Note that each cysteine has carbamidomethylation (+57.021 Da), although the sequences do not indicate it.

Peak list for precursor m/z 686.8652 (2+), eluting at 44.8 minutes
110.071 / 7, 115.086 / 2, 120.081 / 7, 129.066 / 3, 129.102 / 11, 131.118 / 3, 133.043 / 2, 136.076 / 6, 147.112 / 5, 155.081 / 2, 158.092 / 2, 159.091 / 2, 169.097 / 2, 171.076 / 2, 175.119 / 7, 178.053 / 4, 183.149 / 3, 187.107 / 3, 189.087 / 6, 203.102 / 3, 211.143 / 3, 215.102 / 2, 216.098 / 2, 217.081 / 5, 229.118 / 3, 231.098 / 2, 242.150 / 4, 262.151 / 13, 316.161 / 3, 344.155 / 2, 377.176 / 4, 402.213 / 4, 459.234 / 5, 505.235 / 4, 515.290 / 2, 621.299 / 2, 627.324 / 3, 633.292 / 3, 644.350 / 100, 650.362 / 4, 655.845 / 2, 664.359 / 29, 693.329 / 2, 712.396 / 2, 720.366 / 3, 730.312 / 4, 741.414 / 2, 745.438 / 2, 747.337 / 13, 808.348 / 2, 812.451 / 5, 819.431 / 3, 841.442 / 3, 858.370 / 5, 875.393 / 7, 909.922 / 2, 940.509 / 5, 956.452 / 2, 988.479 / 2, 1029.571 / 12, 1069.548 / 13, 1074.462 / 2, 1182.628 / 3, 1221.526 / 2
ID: GASGAPLVVNSSWK (90%)
Modifications: none | Chemical formula: C61H97N17O19 | Error: +0.9 ppm | Share of listed intensity explained: 15% | Backbone bonds with an ion: 7 of 13 | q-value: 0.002 | Measured neutral mass: 1371.716 Da | Order not shown by the fragments: G1-A2, G4-A5, P6-L7, N10-W13
Marked peaks: 129.07 (b2), 129.10 (y1-H2O), 147.11 (y1), 159.09 (Imm-W), 216.10 (b3), 316.16 (a5), 344.16 (b5), 402.21 (y3-H2O), 515.29 (y9^2+), 621.30 (y5), 720.37 (y6), 819.43 (y7), 1029.57 (y9)

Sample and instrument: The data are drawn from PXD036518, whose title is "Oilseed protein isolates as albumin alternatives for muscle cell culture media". The sample: organism: Brassica napus; material: rapeseed protein isolate; extract: alkaline extraction, acid precipitation, soluble at pH 7.2, ultrafiltration 3 kDa. Digestion protease: trypsin. Tandem mass spectra were obtained on Orbitrap Exploris 480 by means of HCD fragmentation.